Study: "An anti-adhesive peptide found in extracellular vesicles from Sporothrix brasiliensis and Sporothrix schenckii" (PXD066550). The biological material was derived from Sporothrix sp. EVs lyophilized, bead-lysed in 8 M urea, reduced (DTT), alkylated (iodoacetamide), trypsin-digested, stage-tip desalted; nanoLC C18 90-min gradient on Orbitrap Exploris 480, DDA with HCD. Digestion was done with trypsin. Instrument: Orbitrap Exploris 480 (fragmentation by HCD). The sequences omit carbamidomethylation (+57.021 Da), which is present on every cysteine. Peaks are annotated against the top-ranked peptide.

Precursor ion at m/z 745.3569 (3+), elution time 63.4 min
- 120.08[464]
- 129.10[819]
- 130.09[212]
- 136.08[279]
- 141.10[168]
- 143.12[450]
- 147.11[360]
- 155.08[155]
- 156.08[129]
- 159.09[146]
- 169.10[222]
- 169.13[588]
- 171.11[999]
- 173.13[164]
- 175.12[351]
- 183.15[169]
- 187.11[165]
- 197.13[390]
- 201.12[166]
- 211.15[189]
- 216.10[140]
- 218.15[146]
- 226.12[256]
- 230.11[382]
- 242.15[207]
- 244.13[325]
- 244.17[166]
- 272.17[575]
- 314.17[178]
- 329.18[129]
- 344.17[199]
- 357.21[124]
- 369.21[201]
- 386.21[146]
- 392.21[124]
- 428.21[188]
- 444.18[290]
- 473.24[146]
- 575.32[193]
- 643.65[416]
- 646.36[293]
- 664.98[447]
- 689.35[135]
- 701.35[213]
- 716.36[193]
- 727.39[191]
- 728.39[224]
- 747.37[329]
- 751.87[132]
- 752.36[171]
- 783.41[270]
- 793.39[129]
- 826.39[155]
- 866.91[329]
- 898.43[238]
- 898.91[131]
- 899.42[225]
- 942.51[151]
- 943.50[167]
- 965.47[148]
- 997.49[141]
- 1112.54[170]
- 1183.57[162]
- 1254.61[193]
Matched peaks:
  120.08 immonium F
  129.10 y1-H2O+
  130.09 y1-NH3+
  143.12 a2+
  147.11 y1+
  171.11 b2+
  201.12 y2-NH3+
  218.15 y2+
  242.15 b3+
  329.18 y3-NH3+
  392.21 y7++
  575.32 y5+
  646.36 y6+
  664.98 y18+++
  701.35 y13++
  751.87 y14++
  783.41 y7+
  866.91 y16-CH4SO++
  898.43 y8+
  898.91 y16++
  997.49 y9+
  1112.54 y10+
  1183.57 y11+
  1254.61 y12+
Peptide matches: {"VAAPVM(ox)M(ox)TFAADVDHATQQAK": "high"}
Modified residues: oxidation on M6 and oxidation on M7
Error: -0.8 ppm
Cleavages seen: 15 of 20
Protein match: Translocase of outer mitochondrial membrane (TOM40, A0ABP0DX82)
Stretches of unproven order: V1-A2, P4-V5, T17-Q19